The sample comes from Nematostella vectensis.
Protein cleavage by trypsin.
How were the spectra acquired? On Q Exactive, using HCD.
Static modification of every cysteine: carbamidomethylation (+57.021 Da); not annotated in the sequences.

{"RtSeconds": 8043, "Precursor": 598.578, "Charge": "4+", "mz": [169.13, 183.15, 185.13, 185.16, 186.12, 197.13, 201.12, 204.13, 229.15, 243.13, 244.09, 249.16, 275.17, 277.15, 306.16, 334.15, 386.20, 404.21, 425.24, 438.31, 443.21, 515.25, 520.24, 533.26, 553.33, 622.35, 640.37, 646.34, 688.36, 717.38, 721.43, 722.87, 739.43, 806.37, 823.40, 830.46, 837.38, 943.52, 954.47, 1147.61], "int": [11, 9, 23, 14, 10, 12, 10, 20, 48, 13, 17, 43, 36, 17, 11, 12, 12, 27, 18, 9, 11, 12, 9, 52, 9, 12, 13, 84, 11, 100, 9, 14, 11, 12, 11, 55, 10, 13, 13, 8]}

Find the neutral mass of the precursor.
Take the m/z, subtract 1.00728, multiply what remains by 4, and you get 2390.283 Da.

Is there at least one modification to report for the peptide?
None to report.

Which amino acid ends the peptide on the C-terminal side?
Lysine [K].

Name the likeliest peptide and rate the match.
1) LYNEGFVKPVIDSVLALEEAGK (99%)

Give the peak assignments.
204.13 -> y2 +GK; 275.17 -> y3 +A; 404.21 -> y4 +E; 533.26 -> y5 +E; 646.34 -> y6 +L; 717.38 -> y7 +A; 830.46 -> y8 +L; 277.15 -> b2 +LY; 520.24 -> b4 +NE; 823.40 -> b7 +GFV; 1147.61 -> b10 +KPV; 688.36 -> b12^2 +ID; 186.12 -> y2-H2O; 386.20 -> y4-H2O; 515.25 -> y5-H2O; 806.37 -> b7-NH3; 722.87 -> b13-H2O^2; 249.16 -> a2; 169.13 -> internal-PV-CO; 185.13 -> internal-LA; 197.13 -> internal-PV; 243.13 -> internal-LE; 244.09 -> internal-NE; 425.24 -> internal-PVID; 438.31 -> internal-KPVI; 443.21 -> internal-ALEE

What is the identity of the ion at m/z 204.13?
For m/z 204.13, the assignment is y2: the last 2 residues (GK), charge 1+.

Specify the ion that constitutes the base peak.
It is y7 at m/z 717.38: the last 7 residues (ALEEAGK), charge 1+.